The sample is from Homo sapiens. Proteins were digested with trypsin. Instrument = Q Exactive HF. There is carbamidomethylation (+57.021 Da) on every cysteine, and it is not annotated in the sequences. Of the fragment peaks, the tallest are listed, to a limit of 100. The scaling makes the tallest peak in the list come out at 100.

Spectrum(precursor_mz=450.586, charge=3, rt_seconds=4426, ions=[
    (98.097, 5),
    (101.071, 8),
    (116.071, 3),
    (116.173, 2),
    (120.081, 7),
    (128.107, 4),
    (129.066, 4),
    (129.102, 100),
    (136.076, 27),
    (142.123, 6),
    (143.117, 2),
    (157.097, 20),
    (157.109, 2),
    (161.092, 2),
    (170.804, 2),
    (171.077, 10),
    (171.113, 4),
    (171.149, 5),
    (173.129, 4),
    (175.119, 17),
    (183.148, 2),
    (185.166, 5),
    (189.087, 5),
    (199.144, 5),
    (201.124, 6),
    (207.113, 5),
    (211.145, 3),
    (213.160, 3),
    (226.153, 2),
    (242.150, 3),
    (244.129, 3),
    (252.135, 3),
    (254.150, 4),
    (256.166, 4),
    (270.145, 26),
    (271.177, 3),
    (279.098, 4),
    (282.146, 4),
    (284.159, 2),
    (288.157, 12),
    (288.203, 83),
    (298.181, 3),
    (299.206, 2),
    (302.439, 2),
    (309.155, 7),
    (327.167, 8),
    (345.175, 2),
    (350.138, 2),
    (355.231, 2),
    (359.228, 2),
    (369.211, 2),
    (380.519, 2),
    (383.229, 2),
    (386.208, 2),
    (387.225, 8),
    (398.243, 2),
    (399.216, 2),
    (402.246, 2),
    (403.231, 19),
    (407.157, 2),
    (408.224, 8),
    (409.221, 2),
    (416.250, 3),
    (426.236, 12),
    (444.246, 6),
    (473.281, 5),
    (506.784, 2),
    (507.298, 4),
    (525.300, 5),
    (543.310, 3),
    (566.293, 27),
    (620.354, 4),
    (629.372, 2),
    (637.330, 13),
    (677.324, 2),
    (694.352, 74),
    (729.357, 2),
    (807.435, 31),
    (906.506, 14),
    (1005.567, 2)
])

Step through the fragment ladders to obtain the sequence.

Precursor m/z = 450.586, charge = 3+, neutral mass = 1348.736 Da.

Here is the y series, read from the C-terminus and starting from water plus a proton (19.018):
y1 175.119: +156.101 = R
y2 288.203: +113.084 = L/I
y3 403.231: +115.028 = D
y4 566.293: +163.062 = Y
y5 637.330: +71.037 = A
y6 694.352: +57.022 = G
y7 807.435: +113.083 = L/I
y8 906.506: +99.071 = V
y9 1005.567: +99.061 = V
From the last y ion to the intact peptide (MH+): 344.18 = a stretch of undetermined residues

The b ions, taken from the N-terminus, build up from a proton (1.007):
b ion 157.097: +156.090 = possibly R, or G + V (order not shown)
b ion 244.129: +87.032 = S
b ion 345.175: +101.046 = T
b ion 444.246: +99.071 = V
b ion 543.310: +99.064 = V

From these steps alone: [gap 156.090]STVVLGAYDLR. I and L are not distinguished.

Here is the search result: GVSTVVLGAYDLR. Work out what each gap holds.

156.090 Da is GV, whose residues add up to 156.090.
Peptide mass: 1348.735 Da (calculated).

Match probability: 99%
Annotation:
- a2, 129.102
- y2, 288.203
- y6, 694.352
- y7, 807.435
- imm. Y, 136.076
- y4, 566.293
- int(VST-H2O), 270.145
- b2, 157.097
- y3, 403.231
- y1, 175.119
- y8, 906.506
- y5, 637.330
- b5-H2O, 426.236
- int(VST), 288.157
- int(ST-H2O), 171.077
- b4-H2O, 327.167
- int(GA-CO), 101.071
- int(VSTV), 387.225
- int(TV), 201.124
- b5, 444.246
- int(VV-CO), 171.149
- int(ST), 189.087
- b6-H2O, 525.300
- int(VV), 199.144
- int(VL-CO), 185.166
- int(TV-CO), 173.129
- int(LG), 171.113
- int(GA), 129.066
- int(YD), 279.098
- b3, 244.129
- int(VL), 213.160
- y2-NH3, 271.177
- int(LGA), 242.150
- a5, 416.250
- b6, 543.310
- y6-NH3, 677.324
- y9, 1005.567
- int(LG-CO), 143.117
- b4, 345.175
- int(GAYD), 407.157
- int(ST-CO), 161.092
- y1-H2O, 157.109
- y3-NH3, 386.208